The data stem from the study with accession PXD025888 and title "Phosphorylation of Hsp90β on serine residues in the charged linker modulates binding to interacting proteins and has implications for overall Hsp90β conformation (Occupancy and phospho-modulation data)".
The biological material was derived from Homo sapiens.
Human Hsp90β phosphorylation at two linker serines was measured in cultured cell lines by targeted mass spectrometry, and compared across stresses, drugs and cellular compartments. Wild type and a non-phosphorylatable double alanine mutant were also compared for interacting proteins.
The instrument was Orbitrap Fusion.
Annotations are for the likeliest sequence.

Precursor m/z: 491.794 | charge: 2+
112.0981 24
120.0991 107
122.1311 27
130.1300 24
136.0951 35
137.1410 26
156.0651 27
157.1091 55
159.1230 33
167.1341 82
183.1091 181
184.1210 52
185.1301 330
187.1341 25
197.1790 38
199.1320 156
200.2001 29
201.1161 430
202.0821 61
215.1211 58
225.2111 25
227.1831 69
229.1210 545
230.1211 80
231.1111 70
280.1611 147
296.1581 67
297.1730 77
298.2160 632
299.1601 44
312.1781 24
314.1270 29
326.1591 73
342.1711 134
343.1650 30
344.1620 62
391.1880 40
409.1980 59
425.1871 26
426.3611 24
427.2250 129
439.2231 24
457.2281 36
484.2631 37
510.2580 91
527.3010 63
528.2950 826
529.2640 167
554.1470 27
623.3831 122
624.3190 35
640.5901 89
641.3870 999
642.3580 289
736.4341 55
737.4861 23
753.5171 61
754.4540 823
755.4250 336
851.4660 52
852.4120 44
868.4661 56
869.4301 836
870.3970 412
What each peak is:
y1	185.1301
a2	201.1161
b2	229.1210
b2 isotope	230.1211
y2	298.2160
y4	528.2950
y5-H2O	623.3831
y5	641.3870
y6-H2O	736.4341
y6	754.4540
y7-H2O	851.4660
Ranking:
#1 IDILTELR[Label:13C(6)15N(4)] (prob. 0.99)
Mods: a heavy SILAC label on R8
Molecular formula: C37[13C]6H77N7[15N]4O14
Explained intensity: 51%
Bond coverage: 5 of 7
Order not shown by the fragments: I1-D2, T5-E6